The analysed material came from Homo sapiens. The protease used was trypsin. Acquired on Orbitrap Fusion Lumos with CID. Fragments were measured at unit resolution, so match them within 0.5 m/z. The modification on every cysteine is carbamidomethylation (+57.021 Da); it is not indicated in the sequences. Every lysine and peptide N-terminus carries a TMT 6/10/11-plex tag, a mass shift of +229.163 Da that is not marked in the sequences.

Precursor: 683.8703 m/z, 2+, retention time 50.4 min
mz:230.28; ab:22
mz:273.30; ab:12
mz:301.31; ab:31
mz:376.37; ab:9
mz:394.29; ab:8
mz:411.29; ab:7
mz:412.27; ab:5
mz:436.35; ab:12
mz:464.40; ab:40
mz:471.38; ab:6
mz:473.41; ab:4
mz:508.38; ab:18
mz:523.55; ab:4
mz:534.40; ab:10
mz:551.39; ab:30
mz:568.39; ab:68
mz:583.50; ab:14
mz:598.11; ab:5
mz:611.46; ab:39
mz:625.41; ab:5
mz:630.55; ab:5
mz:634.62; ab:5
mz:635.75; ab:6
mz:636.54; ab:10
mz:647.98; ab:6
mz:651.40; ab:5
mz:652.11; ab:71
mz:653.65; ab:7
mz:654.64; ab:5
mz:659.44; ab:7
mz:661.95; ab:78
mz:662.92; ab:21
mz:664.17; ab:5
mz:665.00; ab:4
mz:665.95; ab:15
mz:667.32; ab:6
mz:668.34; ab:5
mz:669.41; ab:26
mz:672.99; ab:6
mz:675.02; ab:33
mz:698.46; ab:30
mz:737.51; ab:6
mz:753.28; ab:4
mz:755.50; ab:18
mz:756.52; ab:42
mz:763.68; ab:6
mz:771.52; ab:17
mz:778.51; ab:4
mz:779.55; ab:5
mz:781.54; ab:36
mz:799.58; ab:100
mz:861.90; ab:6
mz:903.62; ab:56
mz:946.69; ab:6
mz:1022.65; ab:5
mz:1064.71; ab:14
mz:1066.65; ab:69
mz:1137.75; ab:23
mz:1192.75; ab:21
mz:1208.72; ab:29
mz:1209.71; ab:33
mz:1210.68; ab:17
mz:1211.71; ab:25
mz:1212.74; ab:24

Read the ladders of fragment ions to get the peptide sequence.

Taking the precursor at m/z 683.8703 with its charge of 2+, we get a neutral mass of 1365.726 Da.

Start at 19.018 (water plus a proton) and follow the y series from the C-terminus:
y? 471.38: +452.36 = an unresolved gap
y? 568.39: +97.01 = P
y? 669.41: +101.02 = T
y? 756.52: +87.11 = S
y? 903.62: +147.10 = F
y? 1066.65: +163.03 = Y
Last y ion to MH+: 300.08 = A with the terminal +229.16

b series | from N-terminus | start H+ (1.007):
b1 301.31: +300.30 = A with the terminal +229.16
b2 464.40: +163.09 = Y
b3 611.46: +147.06 = F
b4 698.46: +87.00 = S
b5 799.58: +101.12 = T
b? 1064.71: +265.13 = a gap that may be H + Q (this step gives no order)
b? 1192.75: +128.04 = Q
Final b -> MH+ less water: 155.97 = R

b 1064.71 plus y 471.38 differs from the neutral mass plus two protons by 168.35 = a gap that may be A + P (this step gives no order)

Combined: AYFSTP{168.35}QR. These steps give only the mass of each gap.

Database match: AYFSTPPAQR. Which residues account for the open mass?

168.35 = PA (calculated 168.090)
The whole peptide comes to 1365.724 Da, against 1365.726 measured.

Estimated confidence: 99%
Peak annotations:
273.30	a1
301.31	b1
436.35	a2
464.40	b2
471.38	y4
551.39	y5-NH3
568.39	y5
583.50	a3
611.46	b3
651.40	y6-H2O
669.41	y6
675.02	parent-H2O^2+
698.46	b4
756.52	y7
771.52	a5
781.54	b5-H2O
799.58	b5
903.62	y8
1064.71	b8
1066.65	y9
1192.75	b9